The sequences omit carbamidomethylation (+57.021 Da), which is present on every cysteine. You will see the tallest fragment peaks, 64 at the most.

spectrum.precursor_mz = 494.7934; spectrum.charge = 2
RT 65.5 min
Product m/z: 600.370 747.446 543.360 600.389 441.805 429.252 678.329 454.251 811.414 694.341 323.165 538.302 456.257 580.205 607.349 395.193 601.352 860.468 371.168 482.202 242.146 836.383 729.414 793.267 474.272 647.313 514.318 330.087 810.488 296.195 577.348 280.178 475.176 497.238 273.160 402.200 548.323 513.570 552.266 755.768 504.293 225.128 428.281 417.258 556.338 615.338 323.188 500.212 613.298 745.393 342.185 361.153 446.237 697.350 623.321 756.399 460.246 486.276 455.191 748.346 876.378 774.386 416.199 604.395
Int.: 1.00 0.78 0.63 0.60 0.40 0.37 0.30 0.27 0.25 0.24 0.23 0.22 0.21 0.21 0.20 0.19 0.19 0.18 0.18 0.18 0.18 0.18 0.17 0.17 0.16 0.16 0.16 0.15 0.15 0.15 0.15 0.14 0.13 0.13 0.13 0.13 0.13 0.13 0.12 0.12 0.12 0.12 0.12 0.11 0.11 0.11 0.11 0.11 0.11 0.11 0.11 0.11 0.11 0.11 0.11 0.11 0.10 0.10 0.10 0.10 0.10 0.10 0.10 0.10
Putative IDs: {"LQFGPSLVK": 0.90}
Mods: none | Precursor error: -3.1 ppm | Matched intensity: 27% | Bond coverage: 3 of 8 | Source protein: Pof6 interactor protein 1 (sip1, O42998) | Residues: 1419-1427 | Protein's organism: Schizosaccharomyces pombe | Neutral mass: 987.572 Da
Fragment matches:
m/z 242.146: b2
m/z 428.281: y4-18
m/z 429.252: y8-18^2
m/z 446.237: b4
m/z 486.276: prec-17^2
m/z 543.360: y5
m/z 600.370: y6
m/z 613.298: b6-17
m/z 747.446: y7

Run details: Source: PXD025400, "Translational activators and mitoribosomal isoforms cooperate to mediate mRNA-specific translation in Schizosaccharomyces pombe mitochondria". The origin of the sample is Schizosaccharomyces pombe 927. Conditions of this sample: material: mitochondria; extract: anti-cMyc immunoprecipitate. The proteins were cleaved with trypsin. What were the spectra measured on? timsTOF Pro.